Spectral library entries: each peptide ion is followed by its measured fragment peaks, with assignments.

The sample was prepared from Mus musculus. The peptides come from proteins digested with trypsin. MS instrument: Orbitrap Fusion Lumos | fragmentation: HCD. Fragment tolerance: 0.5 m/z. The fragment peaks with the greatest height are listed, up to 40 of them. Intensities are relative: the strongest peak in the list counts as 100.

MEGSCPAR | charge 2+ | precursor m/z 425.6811
<pre>
(101.1 5)
(104.1 59)
(110.1 13)
(120.1 13)
(129.2 8)
(130.1 5)
(131.1 4)
(141.2 5)
(147.2 6)
(157.1 6) = y1-H2O
(169.2 6)
(170.1 7)
(175.1 14) = y1
(186.2 9)
(187.3 4)
(188.2 27)
(229.2 6) = y2-NH3
(233.2 38) = a2
(234.2 6)
(244.2 11)
(253.0 6)
(261.1 14) = b2
(283.2 4)
(326.2 19) = y3-NH3
(327.1 4)
(341.2 5)
(343.2 17) = y3
(365.2 15)
(380.4 4)
(408.3 5)
(429.2 4) = y4-NH3
(446.3 9) = y4
(533.3 9) = y5
(572.3 6) = y6-H2O
(590.3 100) = y6
(591.2 25) = y6 13C
(693.4 4)
(701.3 9) = y7-H2O
(719.3 45) = y7
(720.4 16) = y7 13C
</pre>
Assignment confidence: 0.99

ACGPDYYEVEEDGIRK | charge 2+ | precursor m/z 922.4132
<pre>
(213.1 33)
(258.1 17)
(270.1 63)
(271.1 17)
(327.2 17)
(329.2 19) = b4
(345.2 27)
(373.2 20)
(376.2 15)
(398.2 19) = y3-H2O
(405.2 28)
(426.2 27) = b5-H2O
(444.1 21) = b5
(473.4 100) = y4
(474.3 29) = y4 13C
(548.4 18)
(562.2 21)
(588.3 19) = y5
(589.3 18)
(607.2 15) = b6
(717.4 42) = y6
(718.4 18) = y6 13C
(807.2 19) = y13(2+)
(835.6 24) = y14(2+)
(846.4 83) = y7
(847.5 34) = y7 13C
(857.9 35)
(904.4 16)
(945.4 73) = y8
(946.5 62)
(947.4 19)
(1056.6 27) = y9-H2O
(1074.6 95) = y9
(1075.6 46) = y9 13C
(1237.6 89) = y10
(1238.6 91)
(1239.6 17)
(1400.8 34) = y11
(1401.7 26) = y11 13C
(1516.8 16)
</pre>
Assignment confidence: 0.99

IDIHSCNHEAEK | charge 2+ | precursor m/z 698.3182
<pre>
(129.1 30) = y1-H2O
(147.1 30) = y1
(201.2 18) = a2
(221.1 31)
(225.1 22)
(229.2 26) = b2
(251.2 22)
(295.1 18)
(347.2 24) = y3
(446.9 23)
(451.4 23) = a4
(454.5 20)
(479.4 18) = b4
(518.9 35)
(520.0 20)
(525.5 24) = b9(2+)
(527.9 100) = y9(2+)
(552.3 16)
(561.0 30) = b10(2+)
(566.4 20) = b5
(569.3 25)
(570.3 48)
(571.3 23)
(575.0 23)
(575.9 19)
(583.2 19)
(584.4 53) = y10(2+)
(625.4 31) = b11(2+)
(642.0 43) = y11(2+)
(666.0 21)
(676.4 17)
(680.3 37)
(681.4 28)
(689.6 40) = precursor-H2O(2+)
(771.3 22)
(830.3 18) = y7
(917.4 97) = y8
(918.4 36) = y8 13C
(1037.4 17) = y9-NH3
(1054.5 49) = y9
</pre>
Assignment confidence: 0.99

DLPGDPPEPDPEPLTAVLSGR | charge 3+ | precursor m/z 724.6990
<pre>
(173.1 9)
(183.2 25)
(199.2 16)
(201.2 32) = a2
(211.2 16)
(213.1 18)
(227.2 30)
(270.2 63)
(294.3 11)
(319.2 15) = y3
(324.2 31)
(432.3 28) = y4
(439.2 21)
(448.4 23)
(457.3 27) = y9(2+)
(457.9 15)
(531.3 31) = y5
(536.3 54)
(537.2 12)
(561.5 9) = y11-H2O(2+)
(570.5 13) = y11(2+)
(593.3 34)
(602.4 33) = y6
(603.4 10) = y6 13C
(676.6 12) = y13(2+)
(703.4 76) = y7
(704.4 20) = y7 13C
(734.4 9)
(762.4 30)
(805.4 31)
(816.5 18) = y8
(821.4 11) = b8
(838.2 60) = y16(2+)
(913.5 100) = y9
(914.6 40) = y9 13C
(1031.4 29)
(1032.4 13)
(1139.7 34) = y11
(1140.7 19) = y11 13C
(1351.8 9) = y13
</pre>
Assignment confidence: 0.99

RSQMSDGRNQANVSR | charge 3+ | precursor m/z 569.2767
<pre>
(157.1 3) = y1-H2O
(175.1 8) = y1
(245.2 4)
(276.2 3)
(458.2 3) = y4-NH3
(459.8 5) = b8(2+)
(475.3 4) = y4
(492.5 3)
(501.5 100) = y9(2+)
(502.4 6)
(503.2 3)
(546.3 6) = y5
(549.5 3)
(557.9 8)
(559.4 6)
(563.7 60)
(572.1 3)
(590.3 3) = b5
(602.5 3) = y11(2+)
(616.5 5) = b11(2+)
(633.5 3)
(659.1 3)
(668.1 2)
(673.6 10) = b12(2+)
(674.4 3)
(688.3 6) = b6-NH3
(705.3 38) = b6
(706.3 12) = b6 13C
(709.0 5)
(714.8 3)
(716.9 3)
(723.0 9) = b13(2+) or y13-H2O(2+)
(732.2 3)
(752.6 4)
(757.6 4)
(766.6 11) = b14(2+) or y14-H2O(2+)
(775.6 15) = y14(2+)
(788.5 6) = y7
(793.4 3)
(824.0 7)
</pre>
Assignment confidence: 0.99

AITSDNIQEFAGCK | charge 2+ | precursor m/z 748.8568
<pre>
(129.1 10) = y1-H2O
(147.1 10) = y1
(157.2 100) = a2
(158.2 10)
(161.1 10)
(175.2 14)
(185.2 48) = b2
(221.1 18)
(230.2 9)
(286.2 17) = b3
(307.2 17) = y3
(378.2 24) = y4
(418.2 14)
(525.2 29) = y5
(526.3 10) = y5 13C
(654.3 26) = y6
(655.2 12) = y6 13C
(721.0 11)
(765.3 18) = y7-NH3
(766.4 10) = y7-NH3 13C
(782.3 35) = y7
(783.3 21) = y7 13C
(785.6 11)
(895.4 13) = y8
(896.4 10)
(984.3 15)
(992.5 10) = y9-NH3
(1009.5 14) = y9
(1010.5 10) = y9 13C
(1113.4 25)
(1114.4 11)
(1124.5 16) = y10
(1125.5 13) = y10 13C
(1155.5 10)
(1211.6 17) = y11
(1212.6 17)
(1312.6 19) = y12
(1313.6 19) = y12 13C
(1350.4 14)
(1351.4 9)
</pre>
Assignment confidence: 0.99